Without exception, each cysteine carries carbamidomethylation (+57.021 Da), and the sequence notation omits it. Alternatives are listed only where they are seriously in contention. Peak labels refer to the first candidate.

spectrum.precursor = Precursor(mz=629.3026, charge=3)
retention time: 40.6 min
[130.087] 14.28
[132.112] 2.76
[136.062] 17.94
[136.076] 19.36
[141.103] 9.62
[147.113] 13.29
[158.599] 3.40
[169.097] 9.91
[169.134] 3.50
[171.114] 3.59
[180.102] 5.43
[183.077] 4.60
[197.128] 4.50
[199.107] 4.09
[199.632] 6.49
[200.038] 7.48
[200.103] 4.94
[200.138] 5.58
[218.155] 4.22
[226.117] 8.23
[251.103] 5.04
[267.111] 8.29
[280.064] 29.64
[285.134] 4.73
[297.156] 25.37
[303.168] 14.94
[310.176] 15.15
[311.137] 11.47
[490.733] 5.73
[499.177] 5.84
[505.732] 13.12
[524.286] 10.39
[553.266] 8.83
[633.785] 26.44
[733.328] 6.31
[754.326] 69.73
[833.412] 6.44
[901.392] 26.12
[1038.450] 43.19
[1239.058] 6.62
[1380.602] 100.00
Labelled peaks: [(147.113, "y1 +K"), (310.176, "y2 +Y"), (754.326, "b7"), (901.392, "b8 +F"), (1038.450, "b9 +H"), (633.785, "b11++ +ID"), (1380.602, "b12 +N"), (130.087, "y1-NH3"), (169.134, "int(PV-CO)"), (197.128, "int(PV)"), (285.134, "int(FH)"), (136.076, "Imm-Y")]
Shortlist:
* RHSGSNDFHIDNPVYK, 90%
Modifications: none | Chemical formula: C82H120N26O26 | Bonds covered: 7 of 15 | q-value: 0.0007 | Measured neutral mass: 1884.886 Da | Residues the ladder does not order: R1-D7, I10-D11, P13-V14

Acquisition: The sample: organism: Bacillus sp. Digestion: trypsin.